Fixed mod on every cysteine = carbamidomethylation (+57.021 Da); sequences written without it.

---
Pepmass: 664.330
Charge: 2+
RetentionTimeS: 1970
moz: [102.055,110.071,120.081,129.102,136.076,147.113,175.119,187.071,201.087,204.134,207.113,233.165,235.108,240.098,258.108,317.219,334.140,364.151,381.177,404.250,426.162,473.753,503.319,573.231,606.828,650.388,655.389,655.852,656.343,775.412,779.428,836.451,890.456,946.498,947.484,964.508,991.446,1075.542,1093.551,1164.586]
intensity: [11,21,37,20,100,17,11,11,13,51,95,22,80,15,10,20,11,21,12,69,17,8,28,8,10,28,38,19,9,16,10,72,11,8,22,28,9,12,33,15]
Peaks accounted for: 147.113 -> y1, 204.134 -> y2, 317.219 -> y3, 404.250 -> y4, 503.319 -> y5, 650.388 -> y6, 779.428 -> y7, 836.451 -> y8, 964.508 -> y9, 1093.551 -> y10, 1164.586 -> y11, 235.108 -> b2, 364.151 -> b3, 129.102 -> y1-H2O, 946.498 -> y9-H2O, 947.484 -> y9-NH3, 473.753 -> y9-H2O++, 1075.542 -> y10-H2O, 207.113 -> a2, 187.071 -> int(GE), 201.087 -> int(AE), 240.098 -> int(EQ-H2O), 258.108 -> int(EQ), 334.140 -> int(GEF), 102.055 -> imm. E, 120.081 -> imm. F, 136.076 -> imm. Y
Leading candidate: YAEQGEFVSIGK - 0.99
Mods: none
Bonds covered: 11 of 11
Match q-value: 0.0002
Precursor neutral mass: 1326.645 Da
Residues the ladder does not order: none

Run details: The sample is from Prevotella intermedia ATCC 25611 = DSM 20706. Sample conditions: strain: ATCC 25611. The proteins underwent trypsin digestion. What were the spectra measured on? Orbitrap Fusion Lumos.